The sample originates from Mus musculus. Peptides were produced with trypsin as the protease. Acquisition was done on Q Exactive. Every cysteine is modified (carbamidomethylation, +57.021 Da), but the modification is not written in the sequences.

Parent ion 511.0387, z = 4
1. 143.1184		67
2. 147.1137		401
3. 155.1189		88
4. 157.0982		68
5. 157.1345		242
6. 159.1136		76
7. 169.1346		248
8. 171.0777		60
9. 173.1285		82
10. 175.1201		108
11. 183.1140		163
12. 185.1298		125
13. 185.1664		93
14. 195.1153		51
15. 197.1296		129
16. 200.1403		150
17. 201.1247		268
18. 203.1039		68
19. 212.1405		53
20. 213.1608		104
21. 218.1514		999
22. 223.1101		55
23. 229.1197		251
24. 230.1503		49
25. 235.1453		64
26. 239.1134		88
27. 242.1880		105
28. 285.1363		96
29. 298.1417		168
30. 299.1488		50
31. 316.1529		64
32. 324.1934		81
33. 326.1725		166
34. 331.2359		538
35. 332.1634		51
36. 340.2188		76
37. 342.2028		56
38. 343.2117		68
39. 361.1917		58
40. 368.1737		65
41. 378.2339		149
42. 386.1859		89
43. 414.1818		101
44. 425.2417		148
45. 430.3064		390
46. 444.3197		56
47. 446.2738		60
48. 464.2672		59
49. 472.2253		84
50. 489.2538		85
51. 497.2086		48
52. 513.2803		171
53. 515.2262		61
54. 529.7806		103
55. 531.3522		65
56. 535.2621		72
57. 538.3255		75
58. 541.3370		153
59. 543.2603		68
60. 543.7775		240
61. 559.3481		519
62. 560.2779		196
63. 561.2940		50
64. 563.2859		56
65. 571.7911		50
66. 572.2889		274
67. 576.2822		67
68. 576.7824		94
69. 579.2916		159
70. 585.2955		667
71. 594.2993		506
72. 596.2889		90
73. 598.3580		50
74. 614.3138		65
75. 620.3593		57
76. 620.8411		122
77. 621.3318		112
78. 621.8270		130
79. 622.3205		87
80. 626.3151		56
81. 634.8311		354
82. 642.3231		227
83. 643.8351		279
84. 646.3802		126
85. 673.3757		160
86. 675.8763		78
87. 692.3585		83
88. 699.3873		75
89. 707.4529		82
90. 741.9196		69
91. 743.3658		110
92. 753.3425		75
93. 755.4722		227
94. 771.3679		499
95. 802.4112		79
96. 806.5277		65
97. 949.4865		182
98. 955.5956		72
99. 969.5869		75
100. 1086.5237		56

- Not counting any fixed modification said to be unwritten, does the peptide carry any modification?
  None to report.

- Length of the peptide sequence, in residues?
  18 residues in total.

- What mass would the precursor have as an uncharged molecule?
  Applying (m/z − 1.00728) × 4 yields 2040.126 Da.

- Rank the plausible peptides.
  KTMQALEFHTVPVEVLAK
Estimated probability: 99%

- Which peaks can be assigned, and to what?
  147.1137  y1
157.1345  AL-CO internal
169.1346  VP-CO internal
185.1298  AL internal
185.1664  VL-CO internal
197.1296  VP internal
200.1403  y2-H2O
201.1247  y2-NH3
212.1405  b2-H2O
213.1608  VL internal
218.1514  y2
229.1197  VE internal
230.1503  b2
239.1134  HT internal
285.1363  FH internal
324.1934  EVL-H2O internal
326.1725  PVE internal
331.2359  y3
342.2028  EVL internal
361.1917  b3
368.1737  FHT-H2O internal
378.2339  y7^2
386.1859  FHT internal
414.1818  EFH internal
425.2417  VPVE internal
430.3064  y4
472.2253  b4-NH3
489.2538  b4
515.2262  EFHT internal
535.2621  b9-NH3^2
538.3255  PVEVL internal
541.3370  y5-H2O
543.2603  b5-NH3
543.7775  b9^2
559.3481  y5
585.2955  b10-H2O^2
594.2993  b10^2
620.3593  y11^2
634.8311  b11-H2O^2
643.8351  b11^2
673.3757  b6
675.8763  y12-H2O^2
692.3585  b12^2
755.4722  y7
802.4112  b7
949.4865  b8
955.5956  y9

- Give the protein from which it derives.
  Galectin-3-binding protein (Lgals3bp, Q07797), residues 376 to 393.

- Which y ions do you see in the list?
  y1, y2, y3, y4, y5, y7, y9 and y11.

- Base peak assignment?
  m/z 218.1514 is assigned as y2, that is, the last 2 residues (AK), charge 1+.